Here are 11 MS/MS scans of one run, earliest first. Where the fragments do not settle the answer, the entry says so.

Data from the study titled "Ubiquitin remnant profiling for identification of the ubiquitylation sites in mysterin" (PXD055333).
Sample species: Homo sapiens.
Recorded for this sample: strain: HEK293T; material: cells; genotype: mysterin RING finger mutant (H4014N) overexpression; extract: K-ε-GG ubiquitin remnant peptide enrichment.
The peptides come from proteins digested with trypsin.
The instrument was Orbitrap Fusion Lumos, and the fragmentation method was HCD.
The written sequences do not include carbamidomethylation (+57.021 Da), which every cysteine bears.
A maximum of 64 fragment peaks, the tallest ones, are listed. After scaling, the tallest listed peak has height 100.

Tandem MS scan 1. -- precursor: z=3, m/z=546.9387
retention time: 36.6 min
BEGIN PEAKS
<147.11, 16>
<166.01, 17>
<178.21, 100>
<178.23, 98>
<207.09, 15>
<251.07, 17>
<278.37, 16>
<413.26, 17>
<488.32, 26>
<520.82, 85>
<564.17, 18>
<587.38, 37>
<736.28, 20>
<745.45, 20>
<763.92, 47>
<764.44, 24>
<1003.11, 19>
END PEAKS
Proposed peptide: KM(+15.99)DETDASSAVK(+114.04)VK
Estimated confidence: 85%
Modified residues: oxidation on M2 and a diglycine remnant of ubiquitin on K12 | Matched intensity: 20% | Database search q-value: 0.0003
Fragment assignments: 147.11 = y1; 488.32 = y3; 587.38 = y4; 736.28 = b6; 745.45 = y6

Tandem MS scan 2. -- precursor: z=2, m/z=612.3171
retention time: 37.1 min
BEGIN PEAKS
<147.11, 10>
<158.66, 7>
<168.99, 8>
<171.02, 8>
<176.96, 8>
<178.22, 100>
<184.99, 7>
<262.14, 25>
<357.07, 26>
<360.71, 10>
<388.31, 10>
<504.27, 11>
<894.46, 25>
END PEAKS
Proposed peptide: SK(+114.04)FKDLEDK
Estimated confidence: 95%
Modified residues: a diglycine remnant of ubiquitin on K2 | Matched intensity: 28% | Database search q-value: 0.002
Fragment assignments: 147.11 = y1; 262.14 = y2; 504.27 = y4; 894.46 = y7

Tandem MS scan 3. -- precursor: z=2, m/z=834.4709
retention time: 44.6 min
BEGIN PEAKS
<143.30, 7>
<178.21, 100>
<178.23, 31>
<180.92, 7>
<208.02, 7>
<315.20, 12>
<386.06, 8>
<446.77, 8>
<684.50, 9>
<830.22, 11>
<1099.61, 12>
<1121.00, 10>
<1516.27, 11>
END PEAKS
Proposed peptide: ILENVEVK(+114.04)GEKPAK
Estimated confidence: 30%
Not ruled out: ILENVEVKGEK(+114.04)PAK 30%
The fragments leave the site open.
Fragment assignments for the leading candidate: 315.20 = y3; 1099.61 = y9

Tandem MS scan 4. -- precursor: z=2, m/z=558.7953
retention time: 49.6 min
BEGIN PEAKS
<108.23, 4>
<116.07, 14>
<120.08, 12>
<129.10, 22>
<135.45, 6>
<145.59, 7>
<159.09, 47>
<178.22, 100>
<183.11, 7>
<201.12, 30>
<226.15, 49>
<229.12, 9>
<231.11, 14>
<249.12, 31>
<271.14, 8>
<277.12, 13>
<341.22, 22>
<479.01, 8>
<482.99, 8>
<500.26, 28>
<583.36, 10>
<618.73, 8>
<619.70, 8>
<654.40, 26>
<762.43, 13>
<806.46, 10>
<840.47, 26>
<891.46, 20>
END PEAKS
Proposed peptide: EFWAK(+114.04)PKP
Estimated confidence: 95%
Modified residues: a diglycine remnant of ubiquitin on K5 | Matched intensity: 50% | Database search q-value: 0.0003
Fragment assignments: 116.07 = y1; 120.08 = F immonium; 159.09 = W immonium; 226.15 = y2-H2O; 249.12 = a2; 277.12 = b2; 341.22 = y3; 500.26 = int. WAK(+114.04); 583.36 = y4; 654.40 = y5; 840.47 = y6

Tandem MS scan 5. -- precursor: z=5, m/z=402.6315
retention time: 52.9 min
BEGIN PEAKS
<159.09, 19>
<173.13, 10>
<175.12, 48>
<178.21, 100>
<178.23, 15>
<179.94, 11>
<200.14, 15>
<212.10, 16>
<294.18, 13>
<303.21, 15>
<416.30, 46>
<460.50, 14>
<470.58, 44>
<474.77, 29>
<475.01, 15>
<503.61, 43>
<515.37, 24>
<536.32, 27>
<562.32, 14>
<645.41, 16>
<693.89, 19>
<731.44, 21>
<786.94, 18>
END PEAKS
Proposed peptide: LPNLGKHEK(+114.04)FSEVLKR
Estimated confidence: 55%
Not ruled out: LPNLGK(+114.04)HEKFSEVLKR 35%
The fragments leave the site open.
Fragment assignments for the leading candidate: 175.12 = y1; 200.14 = y3-NH3++; 303.21 = y2; 416.30 = y3; 515.37 = y4; 562.32 = y13+++; 731.44 = y6

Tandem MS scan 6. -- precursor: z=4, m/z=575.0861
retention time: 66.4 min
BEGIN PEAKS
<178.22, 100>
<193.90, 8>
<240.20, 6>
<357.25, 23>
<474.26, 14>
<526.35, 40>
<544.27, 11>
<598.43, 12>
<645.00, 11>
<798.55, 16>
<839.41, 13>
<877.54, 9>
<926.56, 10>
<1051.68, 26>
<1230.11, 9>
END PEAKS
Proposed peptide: ATDKQPYSK(+114.04)LPGVSLLKPLK
Estimated confidence: 85%
Modified residues: a diglycine remnant of ubiquitin on K9 | Matched intensity: 44% | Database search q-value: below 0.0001
Fragment assignments: 357.25 = y3; 526.35 = y10++; 544.27 = b5; 598.43 = y5; 798.55 = y7; 877.54 = y15++; 1051.68 = y10

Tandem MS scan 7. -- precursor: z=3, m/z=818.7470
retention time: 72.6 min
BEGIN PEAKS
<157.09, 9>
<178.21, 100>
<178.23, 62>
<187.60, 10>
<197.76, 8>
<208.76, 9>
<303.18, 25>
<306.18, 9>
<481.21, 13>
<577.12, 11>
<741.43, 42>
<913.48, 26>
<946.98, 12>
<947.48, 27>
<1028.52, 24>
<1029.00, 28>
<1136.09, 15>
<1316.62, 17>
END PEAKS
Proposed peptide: SPTLYGISHDDLK(+114.04)GDPLLDQR
Estimated confidence: 90%
Modified residues: a diglycine remnant of ubiquitin on K13 | Matched intensity: 29% | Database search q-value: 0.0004
Fragment assignments: 303.18 = y2; 741.43 = y6; 913.48 = y8; 946.98 = y16++; 1028.52 = y17++

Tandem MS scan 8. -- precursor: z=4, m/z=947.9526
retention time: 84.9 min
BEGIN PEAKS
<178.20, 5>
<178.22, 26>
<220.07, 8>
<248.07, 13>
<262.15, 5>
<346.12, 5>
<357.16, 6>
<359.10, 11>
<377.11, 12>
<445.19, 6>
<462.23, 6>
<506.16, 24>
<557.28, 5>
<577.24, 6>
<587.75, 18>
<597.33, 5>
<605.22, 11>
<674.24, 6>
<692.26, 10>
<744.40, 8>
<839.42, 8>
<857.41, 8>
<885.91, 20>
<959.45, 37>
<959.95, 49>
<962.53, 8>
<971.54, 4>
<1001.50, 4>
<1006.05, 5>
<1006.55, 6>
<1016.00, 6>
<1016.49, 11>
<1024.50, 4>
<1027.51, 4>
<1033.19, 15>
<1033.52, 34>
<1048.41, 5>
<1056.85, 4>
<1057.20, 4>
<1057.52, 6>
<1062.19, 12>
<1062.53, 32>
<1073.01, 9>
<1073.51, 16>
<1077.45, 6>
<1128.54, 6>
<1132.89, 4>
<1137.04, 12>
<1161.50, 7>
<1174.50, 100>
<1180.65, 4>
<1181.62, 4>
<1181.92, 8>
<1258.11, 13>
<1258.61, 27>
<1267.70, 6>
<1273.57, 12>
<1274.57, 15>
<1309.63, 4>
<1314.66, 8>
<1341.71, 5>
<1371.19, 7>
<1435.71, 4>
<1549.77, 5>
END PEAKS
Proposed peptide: CSEEVSPMQLIK(+114.04)QNIFGPSQKVPGGEQEDAESR
Estimated confidence: 99%
Modified residues: a diglycine remnant of ubiquitin on K12 | Matched intensity: 80% | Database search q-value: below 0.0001
Fragment assignments: 220.07 = a2; 248.07 = b2; 262.15 = y2; 346.12 = int. SEE; 357.16 = int. PMQ; 359.10 = b3-H2O; 377.11 = b3; 445.19 = int. SEEV; 462.23 = y4; 506.16 = b4; 587.75 = y11++; 605.22 = b5; 674.24 = b6-H2O; 692.26 = b6; 839.42 = b21+++; 857.41 = y16++; 885.91 = y17++; 959.45 = y18++; 959.95 = y18++ isotope; 1016.00 = y19++; 1016.49 = y19++ isotope; 1033.19 = y27+++; 1033.52 = y27+++ isotope; 1048.41 = b9; 1062.19 = y28+++; 1062.53 = y28+++ isotope; 1073.01 = y20++; 1073.51 = y20++ isotope; 1077.45 = y10; 1128.54 = y21-NH3++; 1137.04 = y21++; 1161.50 = b10; 1174.50 = y11; 1258.11 = y22++; 1258.61 = b21++; 1273.57 = y12; 1274.57 = b11; 1314.66 = y23++; 1371.19 = y24++

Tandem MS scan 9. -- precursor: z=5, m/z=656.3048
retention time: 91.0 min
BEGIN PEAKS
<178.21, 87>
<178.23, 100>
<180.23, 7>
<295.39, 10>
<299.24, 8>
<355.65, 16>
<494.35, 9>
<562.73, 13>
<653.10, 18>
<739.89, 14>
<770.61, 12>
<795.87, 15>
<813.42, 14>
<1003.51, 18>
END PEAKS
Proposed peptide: PSQMEHAMETMMFTFHK(+114.04)FAGDKGYLTK
Estimated confidence: 35%
Not ruled out: PSQMEHAMETMMFTFHKFAGDK(+114.04)GYLTK 15%; PSQMEHAMETMMFTFHKFAGDKGYLTK(+114.04) 10%
The fragments leave the site open.
Fragment assignments for the leading candidate: 355.65 = b6++; 562.73 = b10-H2O++; 739.89 = y12++; 813.42 = y13++

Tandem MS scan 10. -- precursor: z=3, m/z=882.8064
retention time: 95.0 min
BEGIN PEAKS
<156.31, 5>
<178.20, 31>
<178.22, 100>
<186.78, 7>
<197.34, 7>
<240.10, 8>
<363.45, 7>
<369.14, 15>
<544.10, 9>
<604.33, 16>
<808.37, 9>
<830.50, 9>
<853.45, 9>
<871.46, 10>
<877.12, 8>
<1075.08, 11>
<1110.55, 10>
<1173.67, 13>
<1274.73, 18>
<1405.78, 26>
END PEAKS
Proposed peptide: QQEIASITEQLMTTK(+114.04)LISELQK
Estimated confidence: 90%
Modified residues: a diglycine remnant of ubiquitin on K15 | Matched intensity: 43% | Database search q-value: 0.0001
Fragment assignments: 240.10 = b2-NH3; 369.14 = b3-NH3; 604.33 = y5; 830.50 = y7; 853.45 = b8-H2O; 871.46 = b8; 877.12 = precursor-NH3+++; 1110.55 = b10-H2O; 1173.67 = y9; 1274.73 = y10; 1405.78 = y11

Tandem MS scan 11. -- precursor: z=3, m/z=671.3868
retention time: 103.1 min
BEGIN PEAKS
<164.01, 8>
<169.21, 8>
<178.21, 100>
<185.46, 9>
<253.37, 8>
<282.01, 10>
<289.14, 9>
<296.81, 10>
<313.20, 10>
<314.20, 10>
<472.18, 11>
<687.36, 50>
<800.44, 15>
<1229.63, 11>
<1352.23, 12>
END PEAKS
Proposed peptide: LSIIFPLWK(+114.04)LPGFPNR
Estimated confidence: 60%
Fragment assignments: 314.20 = b3; 687.36 = y6; 800.44 = y7